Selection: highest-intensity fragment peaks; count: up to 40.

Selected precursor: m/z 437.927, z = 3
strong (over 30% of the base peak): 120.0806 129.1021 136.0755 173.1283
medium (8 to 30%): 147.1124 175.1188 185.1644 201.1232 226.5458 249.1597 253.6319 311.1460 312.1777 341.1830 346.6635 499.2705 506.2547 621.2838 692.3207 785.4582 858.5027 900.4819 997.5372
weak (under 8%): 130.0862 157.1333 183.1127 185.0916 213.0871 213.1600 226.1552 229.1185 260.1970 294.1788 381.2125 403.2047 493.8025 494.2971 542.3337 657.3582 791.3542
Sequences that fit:
1) IDPKGEIIWLK (0.90)
Calculated mass: 1310.7598 Da
Intensity explained: 17%
From protein: Fibronectin type-III domain-containing protein (Ferpe_1845, H9UEF3)
Position in protein: 1017-1027
Organism: Fervidobacterium pennivorans
Measured neutral mass: 1310.759 Da
Residues the ladder does not order: I1-D2, G5-W9
Explained peaks:
| m/z | ion |
|---|---|
| 129.10 | y1-H2O |
| 201.12 | a2 |
| 147.11 | y1 |
| 858.50 | y7 |
| 542.33 | y9++ |
| 130.09 | y1-NH3 |
| 229.12 | b2 |
| 260.20 | y2 |
| 493.80 | y8++ |

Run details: Sample from Fervidobacterium pennivorans DSM 9078. Proteins were extracted by bead-beating, briefly run into SDS-PAGE as a single band, alkylated and digested with trypsin. Peptides were analysed on an Orbitrap Exploris 480 in data-dependent mode and quantified by spectral counting. Experimental condition: strain: DSM 9078; genome: CP003260. Protein cleavage by trypsin. The data come from Orbitrap Exploris 480.